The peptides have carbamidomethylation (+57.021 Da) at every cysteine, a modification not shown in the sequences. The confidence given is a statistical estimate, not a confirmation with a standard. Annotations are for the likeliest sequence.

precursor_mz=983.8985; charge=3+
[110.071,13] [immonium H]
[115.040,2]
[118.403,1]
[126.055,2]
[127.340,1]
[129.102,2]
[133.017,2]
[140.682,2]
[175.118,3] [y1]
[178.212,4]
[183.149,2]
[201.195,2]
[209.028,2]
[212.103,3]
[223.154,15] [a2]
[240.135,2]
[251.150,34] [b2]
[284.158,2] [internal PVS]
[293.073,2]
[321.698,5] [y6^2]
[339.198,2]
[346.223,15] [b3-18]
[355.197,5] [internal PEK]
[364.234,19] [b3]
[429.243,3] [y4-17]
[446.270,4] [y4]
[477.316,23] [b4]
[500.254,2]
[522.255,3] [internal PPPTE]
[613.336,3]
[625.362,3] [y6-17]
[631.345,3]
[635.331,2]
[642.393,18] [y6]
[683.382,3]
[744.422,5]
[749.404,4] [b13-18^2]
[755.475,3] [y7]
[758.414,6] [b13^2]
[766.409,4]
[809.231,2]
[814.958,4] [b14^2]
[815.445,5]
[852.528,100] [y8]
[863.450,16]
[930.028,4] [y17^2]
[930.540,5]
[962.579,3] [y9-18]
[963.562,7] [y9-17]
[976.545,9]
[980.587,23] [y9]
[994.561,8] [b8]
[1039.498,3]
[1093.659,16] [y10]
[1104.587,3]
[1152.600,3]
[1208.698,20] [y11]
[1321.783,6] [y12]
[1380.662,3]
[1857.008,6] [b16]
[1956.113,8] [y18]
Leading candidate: HLILPEKYPPPTELLDLQPLPVSALR (prob. 0.99)
Modified residues: none
Calculated mass: 2948.6739 Da
Explained intensity: 79%
Residues the ladder does not order: H1-L2, P5-Y8, P10-E13, P21-V22, S23-L25

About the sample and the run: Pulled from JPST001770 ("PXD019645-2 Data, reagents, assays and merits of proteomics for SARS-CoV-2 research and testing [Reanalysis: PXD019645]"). The protease here was trypsin. Measured on Orbitrap Fusion Lumos.